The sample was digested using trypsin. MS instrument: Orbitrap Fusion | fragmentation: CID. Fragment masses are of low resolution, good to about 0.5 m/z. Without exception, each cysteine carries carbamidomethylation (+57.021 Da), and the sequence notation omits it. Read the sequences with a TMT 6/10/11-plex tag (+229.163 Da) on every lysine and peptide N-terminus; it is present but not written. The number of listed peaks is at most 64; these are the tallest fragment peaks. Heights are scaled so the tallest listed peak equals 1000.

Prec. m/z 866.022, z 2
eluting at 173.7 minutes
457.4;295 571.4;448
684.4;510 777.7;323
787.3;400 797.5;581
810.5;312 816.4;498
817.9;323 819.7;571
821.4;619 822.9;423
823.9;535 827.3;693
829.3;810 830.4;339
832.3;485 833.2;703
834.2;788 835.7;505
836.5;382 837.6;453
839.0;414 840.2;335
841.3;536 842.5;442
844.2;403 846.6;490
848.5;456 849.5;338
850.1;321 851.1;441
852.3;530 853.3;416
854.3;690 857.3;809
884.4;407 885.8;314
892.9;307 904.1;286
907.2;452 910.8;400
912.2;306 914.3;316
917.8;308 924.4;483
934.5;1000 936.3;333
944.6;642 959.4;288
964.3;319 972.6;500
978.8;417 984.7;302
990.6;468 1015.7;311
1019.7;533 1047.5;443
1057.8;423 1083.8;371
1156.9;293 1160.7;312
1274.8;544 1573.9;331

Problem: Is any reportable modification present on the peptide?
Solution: No, there is none to report.

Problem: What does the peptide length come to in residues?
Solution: The peptide is 13 residues long.

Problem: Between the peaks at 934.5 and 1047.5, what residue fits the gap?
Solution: That is a gap of 113.0, so it matches leucine or isoleucine (L/I) (residue mass 113.1).

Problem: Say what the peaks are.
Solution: 934.5 y8, 1047.5 y9 +I, 1160.7 y10 +L, 1274.8 y11 +N, 457.4 b2 +NL, 571.4 b3 +N, 684.4 b4 +L, 797.5 b5 +I, 944.6 b6 +F, 1156.9 b8 +IV, 857.3 parent-H2O^2

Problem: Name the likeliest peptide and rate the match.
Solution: NLNLIFIVLETGR
Match confidence: 99%
Runners-up: none